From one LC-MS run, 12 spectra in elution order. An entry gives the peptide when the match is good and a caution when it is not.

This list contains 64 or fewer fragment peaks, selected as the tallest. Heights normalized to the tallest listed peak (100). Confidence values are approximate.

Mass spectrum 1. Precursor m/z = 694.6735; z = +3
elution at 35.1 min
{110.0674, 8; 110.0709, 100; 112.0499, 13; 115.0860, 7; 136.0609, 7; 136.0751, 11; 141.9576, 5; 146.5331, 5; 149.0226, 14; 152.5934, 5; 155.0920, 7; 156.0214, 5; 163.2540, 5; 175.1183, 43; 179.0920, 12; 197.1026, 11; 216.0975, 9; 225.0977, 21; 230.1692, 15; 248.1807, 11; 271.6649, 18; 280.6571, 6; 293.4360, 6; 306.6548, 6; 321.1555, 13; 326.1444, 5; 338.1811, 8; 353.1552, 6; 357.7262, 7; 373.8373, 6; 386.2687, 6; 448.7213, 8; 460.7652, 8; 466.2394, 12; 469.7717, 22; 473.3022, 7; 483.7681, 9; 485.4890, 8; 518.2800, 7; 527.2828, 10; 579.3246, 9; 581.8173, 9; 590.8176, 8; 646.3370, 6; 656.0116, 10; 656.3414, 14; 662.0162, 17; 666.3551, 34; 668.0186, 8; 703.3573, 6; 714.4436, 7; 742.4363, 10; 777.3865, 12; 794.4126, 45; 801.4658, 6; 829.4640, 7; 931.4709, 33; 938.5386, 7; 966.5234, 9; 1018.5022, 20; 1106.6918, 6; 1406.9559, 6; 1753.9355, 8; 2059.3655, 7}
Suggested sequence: (tmt)-RSS(ph)LSSHSHQSQIYR, probability 0.90
Mods: a TMT 6/10/11-plex tag on the N-terminus and phosphorylation on S3; Chemical formula: C81[13C]4H138N28[15N]O30P; Calculated mass: 2081.0007 Da; Bond coverage: 9 of 14; Order not fixed by the main ion series: S3-H7, Q12-I13
Peak labels: y1 +R 175.1183 | y2 +Y 338.1811 | y4 +QI 579.3246 | y5 +S 666.3551 | y6 +Q 794.4126 | y7 +H 931.4709 | y7(2+) 466.2394 | y8 +S 1018.5022 | b1 +(tmt)-R 386.2687 | b2 +S 473.3022 | y2-NH3 321.1555 | y6-NH3 777.3865 | b3-H3PO4(2+) 271.6649 | b5-H3PO4 742.4363 | b6-H3PO4 829.4640 | b7-H3PO4 966.5234 | b7-H3PO4(2+) 483.7681 | b8-H3PO4(2+) 527.2828 | b11-H3PO4(2+) 703.3573 | precursor-H3PO4(3+) 662.0162 | internal-SH-CO 197.1026 | internal-QS 216.0975 | internal-SH 225.0977 | internal-SHQ 353.1552 | imm. H 110.0709 | imm. Y 136.0751 | whole tag 230.1692

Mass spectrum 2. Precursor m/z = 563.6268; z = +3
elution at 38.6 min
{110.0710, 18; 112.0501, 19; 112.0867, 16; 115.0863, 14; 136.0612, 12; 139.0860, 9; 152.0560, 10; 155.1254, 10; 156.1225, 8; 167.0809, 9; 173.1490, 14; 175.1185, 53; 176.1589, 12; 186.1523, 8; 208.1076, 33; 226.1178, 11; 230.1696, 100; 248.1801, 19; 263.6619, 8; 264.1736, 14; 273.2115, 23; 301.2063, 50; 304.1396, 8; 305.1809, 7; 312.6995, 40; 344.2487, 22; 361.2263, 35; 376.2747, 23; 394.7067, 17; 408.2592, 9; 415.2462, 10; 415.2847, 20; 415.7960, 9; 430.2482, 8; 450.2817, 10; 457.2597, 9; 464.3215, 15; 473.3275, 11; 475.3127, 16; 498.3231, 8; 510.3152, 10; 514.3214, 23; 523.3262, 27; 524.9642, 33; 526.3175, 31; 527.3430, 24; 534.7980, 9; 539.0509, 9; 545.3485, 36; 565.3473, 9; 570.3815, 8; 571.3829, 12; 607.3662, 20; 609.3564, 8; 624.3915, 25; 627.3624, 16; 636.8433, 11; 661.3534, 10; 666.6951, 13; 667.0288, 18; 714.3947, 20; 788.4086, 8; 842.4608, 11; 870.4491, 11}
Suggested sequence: (tmt)-APQTSSS(ph)PPPVRR, probability 0.80 / (tmt)-APQTSS(ph)SPPPVRR, probability 0.15
Peak labels, taking the likeliest candidate: y1 +R 175.1185 | y4 +PVR 527.3430 | y4(2+) 264.1736 | y5 +P 624.3915 | y5(2+) 312.6995 | y6(2+) +P 361.2263 | b1 +(tmt)-A 301.2063 | b3 +PQ 526.3175 | b4 +T 627.3624 | b5 +S 714.3947 | y4-NH3 510.3152 | y5-NH3 607.3662 | b4-H2O 609.3564 | b7-H3PO4 870.4491 | a1 273.2115 | a3 498.3231 | internal-PPVR 450.2817 | imm. R-NH3 112.0867 | whole tag 230.1696

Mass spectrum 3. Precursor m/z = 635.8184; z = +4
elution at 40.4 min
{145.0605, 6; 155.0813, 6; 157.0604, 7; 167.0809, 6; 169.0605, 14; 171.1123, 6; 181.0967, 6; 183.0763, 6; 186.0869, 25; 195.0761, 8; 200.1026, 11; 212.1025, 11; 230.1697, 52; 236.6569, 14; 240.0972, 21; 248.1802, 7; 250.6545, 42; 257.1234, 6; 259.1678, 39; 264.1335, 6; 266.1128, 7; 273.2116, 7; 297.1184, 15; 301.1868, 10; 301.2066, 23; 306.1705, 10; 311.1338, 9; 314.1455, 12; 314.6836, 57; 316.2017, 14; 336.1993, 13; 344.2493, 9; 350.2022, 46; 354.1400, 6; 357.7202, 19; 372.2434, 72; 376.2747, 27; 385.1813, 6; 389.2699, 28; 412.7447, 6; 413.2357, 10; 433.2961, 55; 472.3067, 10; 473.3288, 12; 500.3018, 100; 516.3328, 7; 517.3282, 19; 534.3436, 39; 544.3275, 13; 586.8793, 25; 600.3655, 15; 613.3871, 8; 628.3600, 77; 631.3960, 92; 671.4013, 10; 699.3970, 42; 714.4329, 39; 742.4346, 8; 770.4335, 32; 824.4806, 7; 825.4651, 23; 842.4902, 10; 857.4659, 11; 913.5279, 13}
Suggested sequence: (tmt)-AAQQAASSSGQGQQAQT(ph)PTGK(tmt), probability 0.99
Mods: a TMT 6/10/11-plex tag on the N-terminus, phosphorylation on T17 and a TMT 6/10/11-plex tag on K21; Chemical formula: C95[13C]8H173N30[15N]2O40P; Calculated mass: 2539.2434 Da; Bond coverage: 11 of 20; Order not fixed by the main ion series: S8-T17
Peak labels: y1 +K(tmt) 376.2747 | y2 +G 433.2961 | y3 +T 534.3436 | y4 +P 631.3960 | y4(2+) 316.2017 | b1 +(tmt)-A 301.2066 | b2 +A 372.2434 | b3 +Q 500.3018 | b4 +Q 628.3600 | b5 +A 699.3970 | b6 +A 770.4335 | b7 +S 857.4659 | y3-H2O 516.3328 | y4-H2O 613.3871 | y5-H3PO4 714.4329 | y5-H3PO4(2+) 357.7202 | y6-H3PO4 842.4902 | y7-H3PO4 913.5279 | a1 273.2116 | a2 344.2493 | a3 472.3067 | a4 600.3655 | a5 671.4013 | a6 742.4346 | internal-SG 145.0605 | internal-GQ 186.0869 | internal-AQ 200.1026 | internal-QQ 257.1234 | internal-QGQ 314.1455 | internal-GQQA 385.1813 | whole tag 230.1697

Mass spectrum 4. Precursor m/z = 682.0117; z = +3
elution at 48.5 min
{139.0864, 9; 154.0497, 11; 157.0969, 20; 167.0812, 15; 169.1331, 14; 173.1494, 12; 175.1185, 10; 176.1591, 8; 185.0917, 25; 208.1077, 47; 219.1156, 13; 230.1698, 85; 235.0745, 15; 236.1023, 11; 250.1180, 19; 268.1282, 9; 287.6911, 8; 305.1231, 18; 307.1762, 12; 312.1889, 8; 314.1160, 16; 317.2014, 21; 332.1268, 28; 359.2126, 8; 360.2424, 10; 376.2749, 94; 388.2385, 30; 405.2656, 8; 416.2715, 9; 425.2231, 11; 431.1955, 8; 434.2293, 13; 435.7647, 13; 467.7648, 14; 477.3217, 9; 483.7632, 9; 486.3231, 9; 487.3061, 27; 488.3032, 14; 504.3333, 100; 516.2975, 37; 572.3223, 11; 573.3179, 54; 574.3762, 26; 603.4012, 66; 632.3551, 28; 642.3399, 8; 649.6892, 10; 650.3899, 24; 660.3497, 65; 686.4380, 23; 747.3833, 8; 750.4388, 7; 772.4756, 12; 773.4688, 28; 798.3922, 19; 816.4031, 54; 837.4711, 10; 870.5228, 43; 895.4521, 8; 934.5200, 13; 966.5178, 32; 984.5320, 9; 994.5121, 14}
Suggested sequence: (tmt)-SAQGSSS(ph)PVPSM(ox)VQK(tmt), probability 0.98
Mods: a TMT 6/10/11-plex tag on the N-terminus, phosphorylation on S7, oxidation on M12 and a TMT 6/10/11-plex tag on K15; Chemical formula: C77[13C]8H145N20[15N]2O31PS; Calculated mass: 2043.0114 Da; Bond coverage: 12 of 14; Order not fixed by the main ion series: S7-V9
Peak labels: y1 +K(tmt) 376.2749 | y2 +Q 504.3333 | y3 +V 603.4012 | y4 +M(ox) 750.4388 | y5 +S 837.4711 | y6 +P 934.5200 | y6(2+) 467.7648 | b1 +(tmt)-S 317.2014 | b2 +A 388.2385 | b3 +Q 516.2975 | b4 +G 573.3179 | b5 +S 660.3497 | b6 +S 747.3833 | y2-H2O 486.3231 | y2-NH3 487.3061 | y4-CH4SO 686.4380 | y5-CH4SO 773.4688 | y6-CH4SO 870.5228 | y6-CH4SO(2+) 435.7647 | b5-H2O 642.3399 | b7-H3PO4 816.4031 | a2 360.2424 | a3 488.3032 | a5 632.3551 | internal-PS-CO 157.0969 | internal-PS-H2O 167.0812 | internal-PS 185.0917 | internal-SM(ox) 235.0745 | internal-PSM(ox)-H2O 314.1160 | internal-PSM(ox) 332.1268 | internal-VPSM(ox) 431.1955 | whole tag 230.1698

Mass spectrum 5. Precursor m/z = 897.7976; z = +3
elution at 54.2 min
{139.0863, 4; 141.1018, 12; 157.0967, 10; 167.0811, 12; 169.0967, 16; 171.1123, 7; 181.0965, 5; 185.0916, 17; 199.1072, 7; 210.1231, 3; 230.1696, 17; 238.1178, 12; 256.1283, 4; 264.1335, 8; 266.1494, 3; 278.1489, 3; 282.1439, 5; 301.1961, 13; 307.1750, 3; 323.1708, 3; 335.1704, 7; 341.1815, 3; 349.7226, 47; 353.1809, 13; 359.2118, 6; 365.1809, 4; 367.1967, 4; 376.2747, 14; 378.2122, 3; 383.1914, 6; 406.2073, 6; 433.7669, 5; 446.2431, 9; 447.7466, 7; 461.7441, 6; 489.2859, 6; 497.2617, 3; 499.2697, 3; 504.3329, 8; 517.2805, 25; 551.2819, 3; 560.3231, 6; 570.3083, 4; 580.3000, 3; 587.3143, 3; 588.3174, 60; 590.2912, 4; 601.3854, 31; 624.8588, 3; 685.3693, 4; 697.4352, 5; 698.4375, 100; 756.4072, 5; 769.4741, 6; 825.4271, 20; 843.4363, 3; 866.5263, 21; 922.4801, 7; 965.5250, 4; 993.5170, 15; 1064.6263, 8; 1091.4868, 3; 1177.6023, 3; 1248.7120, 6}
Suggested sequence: (tmt)-ESAAPAS(ph)PAPSPAPSPTPAPPQK(tmt), probability 0.98
Mods: a TMT 6/10/11-plex tag on the N-terminus, phosphorylation on S7 and a TMT 6/10/11-plex tag on K23; Chemical formula: C111[13C]8H190N27[15N]2O39P; Calculated mass: 2690.3722 Da; Bond coverage: 15 of 22; Order not fixed by the main ion series: S7-A9, P10-A13, P14-S15, P16-T17
Peak labels: y1 +K(tmt) 376.2747 | y2 +Q 504.3329 | y3 +P 601.3854 | y3(2+) 301.1961 | y4 +P 698.4375 | y4(2+) 349.7226 | y5 +A 769.4741 | y6 +P 866.5263 | y6(2+) 433.7669 | y8 +PT 1064.6263 | y10 +PS 1248.7120 | y10(2+) 624.8588 | b1 +(tmt)-E 359.2118 | b2 +S 446.2431 | b3 +A 517.2805 | b4 +A 588.3174 | b5 +P 685.3693 | b6 +A 756.4072 | b9 +S(ph)PA 1091.4868 | b3-H2O 499.2697 | b4-H2O 570.3083 | b7-H3PO4 825.4271 | b8-H3PO4 922.4801 | b9-H3PO4 993.5170 | b11-H3PO4 1177.6023 | a3 489.2859 | a4 560.3231 | internal-AP-CO 141.1018 | internal-PS-CO 157.0967 | internal-PS-H2O 167.0811 | internal-AP 169.0967 | internal-PT-CO 171.1123 | internal-PT-H2O 181.0965 | internal-PS 185.0916 | internal-PT 199.1072 | internal-APS-H2O 238.1178 | internal-APS 256.1283 | internal-PSP-H2O 264.1335 | internal-PAP 266.1494 | internal-PSP 282.1439 | internal-PPQ 323.1708 | internal-PAPS 353.1809 | internal-PTPA 367.1967 | internal-PSPT 383.1914 | internal-PAPSPT 551.2819 | whole tag 230.1696

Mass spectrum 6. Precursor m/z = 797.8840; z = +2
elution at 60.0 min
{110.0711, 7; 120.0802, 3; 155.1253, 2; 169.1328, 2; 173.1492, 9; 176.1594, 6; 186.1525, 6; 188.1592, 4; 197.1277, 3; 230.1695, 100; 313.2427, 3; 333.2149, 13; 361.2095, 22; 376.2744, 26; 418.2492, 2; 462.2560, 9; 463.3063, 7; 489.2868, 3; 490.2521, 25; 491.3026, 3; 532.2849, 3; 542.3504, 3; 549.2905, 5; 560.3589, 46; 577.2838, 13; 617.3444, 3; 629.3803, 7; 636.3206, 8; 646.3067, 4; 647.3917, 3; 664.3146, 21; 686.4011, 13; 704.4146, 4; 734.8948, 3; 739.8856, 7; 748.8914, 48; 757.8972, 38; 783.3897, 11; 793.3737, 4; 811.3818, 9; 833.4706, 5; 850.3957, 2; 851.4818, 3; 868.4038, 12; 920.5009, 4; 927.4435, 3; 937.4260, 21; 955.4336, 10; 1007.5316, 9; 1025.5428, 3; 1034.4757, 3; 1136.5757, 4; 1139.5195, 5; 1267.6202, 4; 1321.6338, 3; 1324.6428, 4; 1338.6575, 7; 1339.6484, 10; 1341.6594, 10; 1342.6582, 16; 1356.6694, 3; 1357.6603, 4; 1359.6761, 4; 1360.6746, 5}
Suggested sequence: (tmt)-MESSFGS(ph)PSK(tmt), probability 0.99
Mods: a TMT 6/10/11-plex tag on the N-terminus, phosphorylation on S7 and a TMT 6/10/11-plex tag on K10; Chemical formula: C60[13C]8H110N13[15N]2O24PS; Calculated mass: 1593.7516 Da; Bond coverage: 9 of 9; Order not fixed by the main ion series: none
Peak labels: y1 +K(tmt) 376.2744 | y2 +S 463.3063 | y3 +P 560.3589 | b1 +(tmt)-M 361.2095 | b2 +E 490.2521 | b3 +S 577.2838 | b4 +S 664.3146 | b5 +F 811.3818 | b6 +G 868.4038 | y3-H2O 542.3504 | y4-H3PO4 629.3803 | y5-H3PO4 686.4011 | y6-H3PO4 833.4706 | y7-H3PO4 920.5009 | y8-H3PO4 1007.5316 | y9-H3PO4 1136.5757 | b4-H2O 646.3067 | b5-H2O 793.3737 | b6-H2O 850.3957 | b7-H3PO4 937.4260 | b8-H3PO4 1034.4757 | a1 333.2149 | a2 462.2560 | a3 549.2905 | a4 636.3206 | a5 783.3897 | precursor-H3PO4(2+) 748.8914 | imm. F 120.0802 | whole tag 230.1695

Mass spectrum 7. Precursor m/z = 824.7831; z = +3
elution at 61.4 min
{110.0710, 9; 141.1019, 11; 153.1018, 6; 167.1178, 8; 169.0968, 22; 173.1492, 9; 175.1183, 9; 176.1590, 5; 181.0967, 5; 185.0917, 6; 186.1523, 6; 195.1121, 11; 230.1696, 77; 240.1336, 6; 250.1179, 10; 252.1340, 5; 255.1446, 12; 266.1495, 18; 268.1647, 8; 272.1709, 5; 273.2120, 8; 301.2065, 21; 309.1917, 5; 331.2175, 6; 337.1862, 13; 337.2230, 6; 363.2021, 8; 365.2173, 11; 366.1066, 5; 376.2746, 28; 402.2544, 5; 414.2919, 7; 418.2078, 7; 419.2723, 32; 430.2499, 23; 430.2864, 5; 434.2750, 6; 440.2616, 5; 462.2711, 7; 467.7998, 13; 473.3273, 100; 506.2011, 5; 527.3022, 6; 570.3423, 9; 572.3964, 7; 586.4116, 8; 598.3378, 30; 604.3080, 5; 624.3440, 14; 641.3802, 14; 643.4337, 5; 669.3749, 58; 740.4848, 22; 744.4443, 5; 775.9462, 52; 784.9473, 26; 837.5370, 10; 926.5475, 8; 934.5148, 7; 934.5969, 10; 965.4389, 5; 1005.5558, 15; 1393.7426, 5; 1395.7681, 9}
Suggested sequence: (tmt)-AEPAAPPAAPST(ph)PAPPPAVPK(tmt), probability 0.75 / (tmt)-AEPAAPPAAPS(ph)TPAPPPAVPK(tmt), probability 0.20
Peak labels, taking the likeliest candidate: y1 +K(tmt) 376.2746 | y2 +P 473.3273 | y3 +V 572.3964 | y4 +A 643.4337 | y5 +P 740.4848 | y6 +P 837.5370 | y6(2+) 419.2723 | y7 +P 934.5969 | y7(2+) 467.7998 | b1 +(tmt)-A 301.2065 | b2 +E 430.2499 | b3 +P 527.3022 | b4 +A 598.3378 | b5 +A 669.3749 | b8 +PPA 934.5148 | b9 +A 1005.5558 | a1 273.2120 | a2 402.2544 | a4 570.3423 | a5 641.3802 | internal-PA-CO 141.1019 | internal-PP-CO 167.1178 | internal-PA 169.0968 | internal-PS 185.0917 | internal-PP 195.1121 | internal-PAA 240.1336 | internal-APP 266.1495 | internal-PAV 268.1647 | internal-PAAP 337.1862 | internal-PAPP 363.2021 | internal-PPAV 365.2173 | internal-PST(ph) 366.1066 | internal-PPPAV 462.2711 | whole tag 230.1696

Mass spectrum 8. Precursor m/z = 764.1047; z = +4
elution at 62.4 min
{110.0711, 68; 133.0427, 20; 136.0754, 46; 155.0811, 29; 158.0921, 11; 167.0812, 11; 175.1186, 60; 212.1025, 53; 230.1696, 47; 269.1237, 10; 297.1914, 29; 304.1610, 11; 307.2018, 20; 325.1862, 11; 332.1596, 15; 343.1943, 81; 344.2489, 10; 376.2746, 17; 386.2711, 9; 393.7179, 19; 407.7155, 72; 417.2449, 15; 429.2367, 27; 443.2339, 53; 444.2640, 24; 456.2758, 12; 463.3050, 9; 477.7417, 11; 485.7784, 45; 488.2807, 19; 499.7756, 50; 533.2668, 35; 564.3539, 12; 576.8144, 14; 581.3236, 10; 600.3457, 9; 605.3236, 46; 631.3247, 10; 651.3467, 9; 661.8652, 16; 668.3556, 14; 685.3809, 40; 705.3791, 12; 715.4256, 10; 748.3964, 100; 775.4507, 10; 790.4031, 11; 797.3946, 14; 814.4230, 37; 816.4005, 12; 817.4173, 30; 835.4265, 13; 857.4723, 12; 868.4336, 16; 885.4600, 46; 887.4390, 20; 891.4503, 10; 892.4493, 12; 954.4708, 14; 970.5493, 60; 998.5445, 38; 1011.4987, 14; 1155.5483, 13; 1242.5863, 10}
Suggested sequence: (tmt)-RSPDEALPGGLSGC(cam)SSGSGHS(ph)PYALER, probability 0.98
Mods: a TMT 6/10/11-plex tag on the N-terminus, carbamidomethylation on C14 and phosphorylation on S21; Chemical formula: C121[13C]4H199N37[15N]O47PS; Calculated mass: 3052.3913 Da; Bond coverage: 15 of 26; Order not fixed by the main ion series: S2-D4, P8-G9, G13-S21
Peak labels: y1 +R 175.1186 | y2 +E 304.1610 | y3 +L 417.2449 | y4 +A 488.2807 | y5 +Y 651.3467 | y6 +P 748.3964 | b1 +(tmt)-R 386.2711 | b4 +SPD 685.3809 | b4(2+) 343.1943 | b5 +E 814.4230 | b5(2+) 407.7155 | b6 +A 885.4600 | b6(2+) 443.2339 | b7 +L 998.5445 | b7(2+) 499.7756 | b9(2+) +PG 576.8144 | b10(2+) +G 605.3236 | b11(2+) +L 661.8652 | b12(2+) +S 705.3791 | y1-NH3 158.0921 | y7-H3PO4 817.4173 | y8-H3PO4 954.4708 | y8-H3PO4(2+) 477.7417 | y9-H3PO4 1011.4987 | y11-H3PO4 1155.5483 | y12-H3PO4 1242.5863 | b2-NH3 456.2758 | b4-NH3 668.3556 | b5-NH3 797.3946 | b6-NH3 868.4336 | a7 970.5493 | internal-PG 155.0811 | internal-PGG 212.1025 | internal-LPGG 325.1862 | internal-PYA 332.1596 | imm. H 110.0711 | imm. C(cam) 133.0427 | imm. Y 136.0754 | whole tag 230.1696

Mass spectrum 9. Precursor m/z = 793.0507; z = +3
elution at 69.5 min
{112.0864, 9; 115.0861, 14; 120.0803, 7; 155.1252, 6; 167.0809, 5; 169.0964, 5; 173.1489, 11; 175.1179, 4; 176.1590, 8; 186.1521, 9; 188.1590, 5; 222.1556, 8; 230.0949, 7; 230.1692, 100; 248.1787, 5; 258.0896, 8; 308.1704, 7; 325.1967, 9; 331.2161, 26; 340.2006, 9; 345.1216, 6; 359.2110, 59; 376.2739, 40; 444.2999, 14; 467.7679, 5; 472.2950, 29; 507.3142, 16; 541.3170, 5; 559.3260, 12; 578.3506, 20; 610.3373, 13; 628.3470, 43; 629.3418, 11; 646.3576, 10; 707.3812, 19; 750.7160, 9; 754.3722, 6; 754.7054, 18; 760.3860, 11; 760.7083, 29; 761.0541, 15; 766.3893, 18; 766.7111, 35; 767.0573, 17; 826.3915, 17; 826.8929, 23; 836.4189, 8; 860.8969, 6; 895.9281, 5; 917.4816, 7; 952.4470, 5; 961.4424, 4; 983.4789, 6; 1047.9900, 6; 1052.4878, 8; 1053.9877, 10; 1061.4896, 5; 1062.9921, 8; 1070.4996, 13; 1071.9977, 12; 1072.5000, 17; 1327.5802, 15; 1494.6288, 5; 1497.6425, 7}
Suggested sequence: (tmt)-EISS(ph)PARPC(cam)SFEEAMK(tmt), probability 0.65 / (tmt)-EISSPARPC(cam)S(ph)FEEAMK(tmt), probability 0.25
Peak labels, taking the likeliest candidate: y1 +K(tmt) 376.2739 | y2 +M 507.3142 | y3 +A 578.3506 | b1 +(tmt)-E 359.2110 | b2 +I 472.2950 | b3 +S 559.3260 | b3-H2O 541.3170 | b4-H3PO4 628.3470 | b15-H3PO4(2+) 952.4470 | a1 331.2161 | a2 444.2999 | precursor-H3PO4(3+) 760.3860 | internal-PAR 325.1967 | internal-PC(cam)S 345.1216 | imm. R-NH3 112.0864 | imm. F 120.0803 | whole tag 230.1692

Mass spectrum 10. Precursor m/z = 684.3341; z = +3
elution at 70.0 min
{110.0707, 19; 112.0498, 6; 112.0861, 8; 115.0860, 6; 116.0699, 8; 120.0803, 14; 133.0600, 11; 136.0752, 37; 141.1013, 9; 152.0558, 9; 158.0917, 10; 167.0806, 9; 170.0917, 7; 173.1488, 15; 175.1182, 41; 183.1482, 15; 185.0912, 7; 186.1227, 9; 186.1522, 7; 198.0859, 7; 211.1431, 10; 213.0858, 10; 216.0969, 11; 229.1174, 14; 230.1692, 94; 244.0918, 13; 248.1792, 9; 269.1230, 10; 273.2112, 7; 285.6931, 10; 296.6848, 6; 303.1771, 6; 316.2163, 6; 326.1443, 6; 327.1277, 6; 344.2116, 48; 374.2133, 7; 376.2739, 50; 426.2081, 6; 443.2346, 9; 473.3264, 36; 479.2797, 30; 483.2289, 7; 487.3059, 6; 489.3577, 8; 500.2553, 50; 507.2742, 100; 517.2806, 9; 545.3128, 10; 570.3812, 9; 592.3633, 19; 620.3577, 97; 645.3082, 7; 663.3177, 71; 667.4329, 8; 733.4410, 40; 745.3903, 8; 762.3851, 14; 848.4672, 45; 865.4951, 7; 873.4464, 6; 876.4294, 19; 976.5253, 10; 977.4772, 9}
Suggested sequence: (tmt)-NYILDQTNVYGS(ph)AQR, probability 0.99
Mods: a TMT 6/10/11-plex tag on the N-terminus and phosphorylation on S12; Chemical formula: C83[13C]4H137N23[15N]O31P; Calculated mass: 2049.9724 Da; Bond coverage: 9 of 14; Order not fixed by the main ion series: T7-S12
Peak labels: y1 +R 175.1182 | y2 +Q 303.1771 | y3 +A 374.2133 | b1 +(tmt)-N 344.2116 | b2 +Y 507.2742 | b3 +I 620.3577 | b4 +L 733.4410 | b5 +D 848.4672 | b6 +Q 976.5253 | y1-NH3 158.0917 | y4-H3PO4 443.2346 | y5-H3PO4 500.2553 | y6-H3PO4 663.3177 | y7-H3PO4 762.3851 | y8-H3PO4 876.4294 | y9-H3PO4 977.4772 | a1 316.2163 | a2 479.2797 | a3 592.3633 | internal-TN-H2O 198.0859 | internal-TN 216.0969 | internal-LD 229.1174 | internal-DQ 244.0918 | imm. R-NH3 112.0861 | imm. Y 136.0752 | whole tag 230.1692

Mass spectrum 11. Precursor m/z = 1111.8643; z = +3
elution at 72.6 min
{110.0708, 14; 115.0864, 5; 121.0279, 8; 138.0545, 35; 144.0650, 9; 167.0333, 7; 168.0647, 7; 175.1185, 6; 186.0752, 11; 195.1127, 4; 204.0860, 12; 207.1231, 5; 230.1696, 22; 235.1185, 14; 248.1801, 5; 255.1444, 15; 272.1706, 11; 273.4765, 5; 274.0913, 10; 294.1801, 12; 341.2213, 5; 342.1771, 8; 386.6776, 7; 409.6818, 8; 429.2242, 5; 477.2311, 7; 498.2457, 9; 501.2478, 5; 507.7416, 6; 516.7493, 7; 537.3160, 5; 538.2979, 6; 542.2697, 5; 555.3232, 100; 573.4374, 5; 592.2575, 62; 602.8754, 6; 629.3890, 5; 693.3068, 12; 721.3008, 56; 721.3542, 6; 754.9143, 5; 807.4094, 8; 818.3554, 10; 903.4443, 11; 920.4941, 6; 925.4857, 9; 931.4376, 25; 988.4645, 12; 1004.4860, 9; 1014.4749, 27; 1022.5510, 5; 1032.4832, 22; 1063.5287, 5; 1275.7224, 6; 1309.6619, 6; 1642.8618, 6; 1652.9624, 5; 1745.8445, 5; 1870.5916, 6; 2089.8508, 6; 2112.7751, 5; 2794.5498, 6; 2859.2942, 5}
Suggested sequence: (tmt)-SC(cam)DEPLTPPPHS(ph)PTSM(ox)LQLIHDPVSPR, probability 0.40 / (tmt)-SC(cam)DEPLTPPPHSPTS(ph)M(ox)LQLIHDPVSPR, probability 0.35 / (tmt)-SC(cam)DEPLTPPPHSPT(ph)SM(ox)LQLIHDPVSPR, probability 0.15
Peak labels, taking the likeliest candidate: y1 +R 175.1185 | y2 +P 272.1706 | y5 +PVS 555.3232 | y7 +HD 807.4094 | y8 +I 920.4941 | b2 +(tmt)-SC(cam) 477.2311 | b3 +D 592.2575 | b4 +E 721.3008 | b5 +P 818.3554 | b6 +L 931.4376 | b7 +T 1032.4832 | y2-NH3 255.1444 | y3-NH3 342.1771 | y5-H2O 537.3160 | y5-NH3 538.2979 | b7-H2O 1014.4749 | b23-NH3 2859.2942 | a4 693.3068 | a6 903.4443 | a7 1004.4860 | internal-PP 195.1127 | internal-PH-CO 207.1231 | internal-PH 235.1185 | internal-PPPH 429.2242 | imm. H 110.0708 | whole tag 230.1696

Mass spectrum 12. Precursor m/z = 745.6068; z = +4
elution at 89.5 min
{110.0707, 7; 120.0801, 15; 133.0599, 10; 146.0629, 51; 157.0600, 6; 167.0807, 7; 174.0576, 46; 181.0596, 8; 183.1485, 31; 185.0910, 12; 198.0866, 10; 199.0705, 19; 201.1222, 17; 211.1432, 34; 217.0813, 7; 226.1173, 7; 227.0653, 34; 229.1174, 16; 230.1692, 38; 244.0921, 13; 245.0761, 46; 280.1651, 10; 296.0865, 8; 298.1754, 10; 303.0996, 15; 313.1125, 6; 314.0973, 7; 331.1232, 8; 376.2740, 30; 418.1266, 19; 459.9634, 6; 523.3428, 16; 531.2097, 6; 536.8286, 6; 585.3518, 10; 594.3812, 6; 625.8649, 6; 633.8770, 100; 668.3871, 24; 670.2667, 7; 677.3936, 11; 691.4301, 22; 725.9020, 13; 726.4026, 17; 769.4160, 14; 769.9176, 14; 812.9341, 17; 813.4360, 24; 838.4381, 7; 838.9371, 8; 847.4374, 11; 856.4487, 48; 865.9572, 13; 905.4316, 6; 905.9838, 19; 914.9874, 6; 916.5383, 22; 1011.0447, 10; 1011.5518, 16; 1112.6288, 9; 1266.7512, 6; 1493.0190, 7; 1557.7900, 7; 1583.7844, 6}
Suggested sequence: (ac)-MEDLDQSPLVSSSDS(ph)PPRPQPAFK(tmt), probability 0.98
Mods: acetylation on the N-terminus, phosphorylation on S15 and a TMT 6/10/11-plex tag on K24; Chemical formula: C123[13C]4H201N31[15N]O46PS; Calculated mass: 2978.3936 Da; Bond coverage: 13 of 23; Order not fixed by the main ion series: D5-V10, S11-S15, P19-Q20
Peak labels: y1 +K(tmt) 376.2740 | y2 +F 523.3428 | y3 +A 594.3812 | y4 +P 691.4301 | y6 +PQ 916.5383 | y7(2+) +R 536.8286 | y8(2+) +P 585.3518 | y9 +P 1266.7512 | y9(2+) 633.8770 | y14(2+) 905.4316 | b1 +(ac)-M 174.0576 | b2 +E 303.0996 | b3 +D 418.1266 | b4 +L 531.2097 | y10-H3PO4(2+) 668.3871 | y11-H3PO4(2+) 725.9020 | y12-H3PO4(2+) 769.4160 | y13-H3PO4(2+) 812.9341 | y14-H3PO4(2+) 856.4487 | y15-H3PO4(2+) 905.9838 | y17-H3PO4(2+) 1011.0447 | a1 146.0629 | internal-SP-H2O 167.0807 | internal-PL-CO 183.1485 | internal-SP 185.0910 | internal-DL-CO 201.1222 | internal-PL 211.1432 | internal-ED-CO 217.0813 | internal-PQ 226.1173 | internal-ED-H2O 227.0653 | internal-DL 229.1174 | internal-DQ 244.0921 | internal-ED 245.0761 | internal-SPL-H2O 280.1651 | internal-SPL 298.1754 | internal-DQS-H2O 313.1125 | internal-DQS 331.1232 | imm. F 120.0801 | whole tag 230.1692 | y11-H3PO4(2+)+i 726.4026 | y12-H3PO4(2+)+i 769.9176 | y13-H3PO4(2+)+i 813.4360 | y17-H3PO4(2+)+i 1011.5518

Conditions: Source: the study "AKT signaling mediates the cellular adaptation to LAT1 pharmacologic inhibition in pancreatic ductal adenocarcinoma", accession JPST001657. Sample source (organism): Homo sapiens. Protein cleavage by trypsin. Note that the instrument was Q Exactive.